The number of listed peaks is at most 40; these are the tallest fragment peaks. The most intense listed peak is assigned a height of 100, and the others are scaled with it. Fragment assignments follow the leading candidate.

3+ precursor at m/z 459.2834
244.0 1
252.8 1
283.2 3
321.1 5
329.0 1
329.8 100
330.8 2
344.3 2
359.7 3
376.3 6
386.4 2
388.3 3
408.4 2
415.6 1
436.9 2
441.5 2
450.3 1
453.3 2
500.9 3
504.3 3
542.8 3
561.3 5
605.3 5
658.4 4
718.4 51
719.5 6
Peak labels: 376.3 = y1, 504.3 = y2, 561.3 = y3, 658.4 = y4, 329.8 = y4++, 386.4 = y5++, 605.3 = b3, 718.4 = b4, 359.7 = b4++, 408.4 = b5++, 719.5 = b4 13C
Likeliest peptide: (+229.16)-FVEIPGQK(+229.16)
Assignment confidence: confident
Precursor mass error: +0.5 ppm
Bonds covered: 5 of 7
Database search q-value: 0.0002
Source protein: Lupus La protein homolog (Ssb, P32067)
Protein positions: 167-174
Observed mass: 1374.828 Da
Residues the ladder does not order: F1-E3

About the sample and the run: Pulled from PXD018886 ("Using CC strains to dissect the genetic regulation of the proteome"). The origin of the sample is Mus musculus. Recorded for this sample: material: liver; strain: Collaborative Cross inbred strains (mixed); mixed: 10 Collaborative Cross mice of both sexes plus pooled reference channel. The enzyme used for digestion was trypsin. Instrument: Orbitrap Fusion Lumos, CID. Fragment masses are of low resolution, good to about 0.5 m/z.